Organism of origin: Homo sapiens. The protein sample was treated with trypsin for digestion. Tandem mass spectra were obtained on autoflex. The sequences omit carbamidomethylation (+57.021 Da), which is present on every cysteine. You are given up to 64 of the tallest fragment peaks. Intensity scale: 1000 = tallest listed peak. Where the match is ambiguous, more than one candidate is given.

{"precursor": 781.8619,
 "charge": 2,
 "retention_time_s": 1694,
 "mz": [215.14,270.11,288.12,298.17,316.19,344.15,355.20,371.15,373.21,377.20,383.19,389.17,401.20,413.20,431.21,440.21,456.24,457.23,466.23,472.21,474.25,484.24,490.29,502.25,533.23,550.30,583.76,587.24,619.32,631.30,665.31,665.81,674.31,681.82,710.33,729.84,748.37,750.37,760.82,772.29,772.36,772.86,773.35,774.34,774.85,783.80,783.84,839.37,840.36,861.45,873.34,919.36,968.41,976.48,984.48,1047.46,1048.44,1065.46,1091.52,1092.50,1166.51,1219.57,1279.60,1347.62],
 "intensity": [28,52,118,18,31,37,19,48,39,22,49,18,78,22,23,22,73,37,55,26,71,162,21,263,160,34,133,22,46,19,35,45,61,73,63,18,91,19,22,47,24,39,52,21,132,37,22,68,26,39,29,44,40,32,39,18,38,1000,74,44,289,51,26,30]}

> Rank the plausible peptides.
SQQQDDIEELETK
Probability: 99%

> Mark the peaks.
- 344.15: b3+
- 377.20: y3+
- 472.21: b4+
- 490.29: y4+
- 587.24: b5+
- 619.32: y5+
- 665.31: y11-H2O++
- 665.81: y11-NH3++
- 674.31: y11++
- 729.84: y12-NH3++
- 748.37: y6+
- 772.86: p-H2O++
- 773.35: p-NH3++
- 861.45: y7+
- 976.48: y8+
- 1091.52: y9+
- 1219.57: y10+
- 1347.62: y11+

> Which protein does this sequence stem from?
Serine/threonine-protein kinase WNK1 (WNK1, Q9H4A3), residues 198 to 210.

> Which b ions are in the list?
b3, b4 and b5.

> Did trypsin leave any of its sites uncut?
No site was missed.